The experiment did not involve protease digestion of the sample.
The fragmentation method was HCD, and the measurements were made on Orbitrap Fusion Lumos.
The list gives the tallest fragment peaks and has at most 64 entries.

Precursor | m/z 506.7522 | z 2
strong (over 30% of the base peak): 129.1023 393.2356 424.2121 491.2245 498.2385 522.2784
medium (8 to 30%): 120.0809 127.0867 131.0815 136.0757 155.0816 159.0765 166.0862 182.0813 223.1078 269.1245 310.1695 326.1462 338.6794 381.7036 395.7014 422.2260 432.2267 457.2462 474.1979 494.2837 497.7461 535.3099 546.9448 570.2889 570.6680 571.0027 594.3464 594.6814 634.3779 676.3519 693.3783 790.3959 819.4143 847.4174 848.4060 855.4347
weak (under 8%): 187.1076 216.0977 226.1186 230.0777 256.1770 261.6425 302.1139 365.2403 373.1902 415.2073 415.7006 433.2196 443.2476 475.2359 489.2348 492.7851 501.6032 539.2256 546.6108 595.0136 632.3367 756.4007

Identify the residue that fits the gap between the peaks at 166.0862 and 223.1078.
The two peaks differ by 57.0216; this matches glycine (G), residue mass 57.0215.

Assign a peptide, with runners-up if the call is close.
RVHEPGNGF (99%)

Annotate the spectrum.
  120.0809 imm. F
  127.0867 int PG-CO
  155.0816 int PG
  166.0862 y1+
  223.1078 y2+
  256.1770 b2+
  261.6425 b4++
  269.1245 int PGN
  310.1695 b5++
  326.1462 int PGNG
  338.6794 b6++
  365.2403 a3+
  393.2356 b3+
  395.7014 b7++
  415.2073 b8-H2O++
  415.7006 b8-NH3++
  424.2121 b8++
  474.1979 y5-NH3+
  491.2245 y5+
  494.2837 a4+
  497.7461 precursor-H2O++
  498.2385 precursor-NH3++
  522.2784 b4+
  676.3519 b6+
  790.3959 b7+
  847.4174 b8+

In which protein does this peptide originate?
Corticotropin-releasing factor-binding protein (CRHBP, P24387), residues 162 to 170.